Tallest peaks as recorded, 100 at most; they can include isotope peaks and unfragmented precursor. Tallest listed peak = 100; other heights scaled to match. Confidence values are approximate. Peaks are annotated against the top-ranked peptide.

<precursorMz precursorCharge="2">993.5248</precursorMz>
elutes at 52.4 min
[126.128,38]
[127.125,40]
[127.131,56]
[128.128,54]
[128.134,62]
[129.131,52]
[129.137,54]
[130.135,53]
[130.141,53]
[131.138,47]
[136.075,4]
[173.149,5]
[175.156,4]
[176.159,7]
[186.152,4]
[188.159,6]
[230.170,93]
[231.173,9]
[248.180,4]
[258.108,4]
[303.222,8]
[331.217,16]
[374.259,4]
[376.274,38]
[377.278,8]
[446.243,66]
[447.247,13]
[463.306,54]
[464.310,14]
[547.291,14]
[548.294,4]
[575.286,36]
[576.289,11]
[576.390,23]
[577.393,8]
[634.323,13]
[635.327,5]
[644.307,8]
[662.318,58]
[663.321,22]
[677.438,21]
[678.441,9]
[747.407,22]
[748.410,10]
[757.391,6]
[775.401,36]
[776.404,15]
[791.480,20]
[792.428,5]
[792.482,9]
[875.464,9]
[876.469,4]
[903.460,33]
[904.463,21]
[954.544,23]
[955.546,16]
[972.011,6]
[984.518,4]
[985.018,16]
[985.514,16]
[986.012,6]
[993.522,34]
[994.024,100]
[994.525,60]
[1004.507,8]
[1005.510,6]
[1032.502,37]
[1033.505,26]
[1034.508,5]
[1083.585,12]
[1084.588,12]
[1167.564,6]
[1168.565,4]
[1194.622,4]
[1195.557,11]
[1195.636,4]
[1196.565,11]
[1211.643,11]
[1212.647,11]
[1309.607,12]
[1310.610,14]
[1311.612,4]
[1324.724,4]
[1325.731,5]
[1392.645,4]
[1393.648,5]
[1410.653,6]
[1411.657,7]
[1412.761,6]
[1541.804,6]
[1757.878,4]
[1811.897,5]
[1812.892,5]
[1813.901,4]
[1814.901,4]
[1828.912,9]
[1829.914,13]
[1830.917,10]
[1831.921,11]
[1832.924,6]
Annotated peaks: tag reporter (126.128), tag reporter (127.125), tag reporter (127.131), tag reporter (128.128), tag reporter (128.134), tag reporter (129.131), tag reporter (129.137), tag reporter (130.135), tag reporter (130.141), tag reporter (131.138), Y immonium (136.075), tag ion (230.170), tag ion isotope (231.173), internal QE (258.108), a1 (303.222), b1 (331.217), y1 (376.274), y1 isotope (377.278), b2 (446.243), b2 isotope (447.247), y2 (463.306), y2 isotope (464.310), a3 (547.291), a3 isotope (548.294), b3 (575.286), b3 isotope (576.289), y3 (576.390), y3 isotope (577.393), a4 (634.323), a4 isotope (635.327), b4-H2O (644.307), b4 (662.318), b4 isotope (663.321), y4 (677.438), y4 isotope (678.441), a5 (747.407), a5 isotope (748.410), b5-H2O (757.391), b5 (775.401), b5 isotope (776.404), y5 (791.480), y5 isotope (792.482), a6 (875.464), a6 isotope (876.469), b6 (903.460), b6 isotope (904.463), y6 (954.544), y6 isotope (955.546), p-H2O++ (984.518), p-NH3++ (985.018), p-NH3++ isotope (985.514), p-NH3++ 2nd isotope (986.012), p++ (993.522), a7 (1004.507), a7 isotope (1005.510), b7 (1032.502), b7 isotope (1033.505), b7 2nd isotope (1034.508), y7 (1083.585), y7 isotope (1084.588), a8 (1167.564), a8 isotope (1168.565), y8-NH3 (1194.622), b8 (1195.557), b8 isotope (1196.565), y8 (1211.643), y8 isotope (1212.647), b9 (1309.607), b9 isotope (1310.610), b9 2nd isotope (1311.612), y9 (1324.724), y9 isotope (1325.731), b10-H2O (1392.645), b10-H2O isotope (1393.648), b10 (1410.653), b10 isotope (1411.657)
Putative peptide: (+229.16)-TDESIQEYNTLSK(+229.16) (99%)
Modified residues: a TMT 6/10/11-plex tag on the N-terminus and a TMT 6/10/11-plex tag on K13; Chemical formula: C80[13C]8H142N18[15N]2O31; Calculated monoisotopic mass: 1985.0359 Da; Mass error: -0.4 ppm; Intensity explained: 85%; Bonds covered: 12 of 12; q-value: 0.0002; Protein: Muscle-specific protein 300 kDa (Msp300, M9MRD1); Species: Drosophila melanogaster

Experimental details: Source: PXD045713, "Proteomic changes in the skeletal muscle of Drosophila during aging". Taxon: Drosophila melanogaster. Sample conditions: run type: fraction series; strain: w1118; material: thorax (skeletal muscle), male; mixed conditions: age 1 week and 8 weeks; fraction: 5. Enzymatic digestion was performed using trypsin. Note that the data were acquired on Orbitrap Fusion with HCD fragmentation.